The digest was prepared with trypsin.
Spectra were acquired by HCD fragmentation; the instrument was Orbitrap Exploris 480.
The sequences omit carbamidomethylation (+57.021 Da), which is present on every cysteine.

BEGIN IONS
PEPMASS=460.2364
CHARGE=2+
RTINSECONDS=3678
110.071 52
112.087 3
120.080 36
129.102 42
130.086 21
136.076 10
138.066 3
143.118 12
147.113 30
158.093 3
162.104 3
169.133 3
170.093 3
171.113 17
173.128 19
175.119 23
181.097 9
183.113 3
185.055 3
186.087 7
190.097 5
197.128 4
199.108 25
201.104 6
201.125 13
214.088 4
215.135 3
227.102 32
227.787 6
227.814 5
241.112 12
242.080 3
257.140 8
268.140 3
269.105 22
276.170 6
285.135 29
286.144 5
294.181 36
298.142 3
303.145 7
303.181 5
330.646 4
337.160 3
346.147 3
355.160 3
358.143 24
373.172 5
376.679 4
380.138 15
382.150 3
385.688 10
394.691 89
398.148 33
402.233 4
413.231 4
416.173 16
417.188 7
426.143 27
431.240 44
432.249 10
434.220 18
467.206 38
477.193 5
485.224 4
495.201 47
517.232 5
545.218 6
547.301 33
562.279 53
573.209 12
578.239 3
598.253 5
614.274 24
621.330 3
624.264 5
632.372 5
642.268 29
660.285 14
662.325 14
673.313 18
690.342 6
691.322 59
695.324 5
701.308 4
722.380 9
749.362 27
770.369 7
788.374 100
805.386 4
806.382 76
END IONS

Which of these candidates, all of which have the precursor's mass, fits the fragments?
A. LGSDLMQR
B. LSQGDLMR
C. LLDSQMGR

LGSDLMQR (A).

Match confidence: 0.99
Peak annotations: 112.09 (Imm-R-NH3), 143.12 (a2), 158.09 (y1-NH3), 171.11 (b2), 175.12 (y1), 303.18 (y2), 355.16 (b4-H2O), 373.17 (b4), 394.69 (y7-H2O²⁺), 417.19 (y3-NH3), 434.22 (y3), 547.30 (y4), 662.33 (y5), 749.36 (y6), 788.37 (y7-H2O), 806.38 (y7)
Apparently also in the isolation window: MPEMHFK (2+), giving 147.11 (y1), 294.18 (y2), 358.14 (b3), 431.24 (y3), 562.28 (y4), 691.32 (y5)